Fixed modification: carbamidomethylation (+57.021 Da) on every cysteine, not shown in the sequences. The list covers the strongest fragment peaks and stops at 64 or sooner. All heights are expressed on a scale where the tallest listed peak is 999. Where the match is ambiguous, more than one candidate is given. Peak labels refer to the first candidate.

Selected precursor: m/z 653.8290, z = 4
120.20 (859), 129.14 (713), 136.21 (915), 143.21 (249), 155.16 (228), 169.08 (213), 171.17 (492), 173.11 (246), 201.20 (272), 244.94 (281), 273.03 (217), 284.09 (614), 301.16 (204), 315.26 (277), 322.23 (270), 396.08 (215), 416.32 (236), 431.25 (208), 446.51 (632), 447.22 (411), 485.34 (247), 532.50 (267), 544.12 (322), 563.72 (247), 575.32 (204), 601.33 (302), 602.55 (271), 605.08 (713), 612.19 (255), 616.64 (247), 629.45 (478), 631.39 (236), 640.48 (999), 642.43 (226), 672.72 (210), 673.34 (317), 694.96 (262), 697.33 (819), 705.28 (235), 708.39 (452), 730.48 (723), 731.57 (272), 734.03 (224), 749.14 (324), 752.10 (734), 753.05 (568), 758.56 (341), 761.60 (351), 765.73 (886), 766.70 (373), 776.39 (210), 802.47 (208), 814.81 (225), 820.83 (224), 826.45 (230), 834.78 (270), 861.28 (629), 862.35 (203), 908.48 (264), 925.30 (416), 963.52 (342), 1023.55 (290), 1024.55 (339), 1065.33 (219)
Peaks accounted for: 120.20 (F immonium), 129.14 (y1-H2O), 136.21 (Y immonium), 143.21 (a2), 171.17 (b2), 446.51 (y4), 601.33 (b6), 605.08 (y11²⁺), 631.39 (y12-H2O²⁺), 640.48 (y12²⁺), 697.33 (y13²⁺), 708.39 (y6), 861.28 (y16²⁺), 908.48 (y8), 925.30 (y17²⁺), 963.52 (b9), 1023.55 (y9)
Ranked matches:
1. VAFPADYQAEQLAGKDAEFDVTVK (confident, 99%)
Mods: none
Formula: C118H178N28O39
Calculated mass: 2611.2806 Da
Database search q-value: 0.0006
Source protein: Trigger factor (tig, A9W5F4)
Residues: 227-250
Species: Methylorubrum extorquens
Precursor neutral mass: 2611.287 Da

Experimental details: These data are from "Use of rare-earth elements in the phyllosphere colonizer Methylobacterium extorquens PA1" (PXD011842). The material is from Methylorubrum extorquens PA1. Recorded for this sample: strain: PA1; material: bacterial cells. Proteolysis: trypsin. Tandem mass spectra were obtained on Orbitrap Fusion by means of HCD fragmentation. Fragments were measured at unit resolution, so match them within 0.5 m/z.